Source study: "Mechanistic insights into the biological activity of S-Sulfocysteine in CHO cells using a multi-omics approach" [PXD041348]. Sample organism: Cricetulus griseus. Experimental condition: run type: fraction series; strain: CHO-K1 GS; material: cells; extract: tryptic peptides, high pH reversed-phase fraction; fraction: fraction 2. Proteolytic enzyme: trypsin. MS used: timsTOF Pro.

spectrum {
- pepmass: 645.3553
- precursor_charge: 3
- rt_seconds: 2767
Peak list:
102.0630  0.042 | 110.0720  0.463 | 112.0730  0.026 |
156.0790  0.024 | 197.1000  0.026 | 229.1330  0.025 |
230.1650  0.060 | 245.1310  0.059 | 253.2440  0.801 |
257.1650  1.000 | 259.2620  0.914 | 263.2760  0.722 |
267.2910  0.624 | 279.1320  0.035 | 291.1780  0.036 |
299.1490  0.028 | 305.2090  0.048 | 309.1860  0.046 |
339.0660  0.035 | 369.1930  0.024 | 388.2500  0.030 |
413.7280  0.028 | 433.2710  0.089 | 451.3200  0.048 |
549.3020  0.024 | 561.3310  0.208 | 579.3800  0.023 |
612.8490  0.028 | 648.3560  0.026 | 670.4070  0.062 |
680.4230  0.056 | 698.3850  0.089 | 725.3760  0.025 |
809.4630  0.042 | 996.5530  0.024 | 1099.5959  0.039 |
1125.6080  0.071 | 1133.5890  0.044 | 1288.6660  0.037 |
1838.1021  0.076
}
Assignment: [TMTpro]-QQHQLGEETQK[TMTpro]
Reliability: 99%
Mods: a TMTpro tag on the N-terminus and a TMTpro tag on K11; Theoretical neutral mass: 1933.0514 Da; Precursor error: -3.8 ppm; Backbone bonds with an ion: 9 of 10; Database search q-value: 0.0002; Order taken from the database: L5-G6
Identified fragments:
mz,ion
110.0720,H immonium
413.7280,b4++
433.2710,b1+
451.3200,y1+
561.3310,b2+
579.3800,y2+
670.4070,a3+
680.4230,y3+
698.3850,b3+
809.4630,y4+
996.5530,b6+
1125.6080,b7+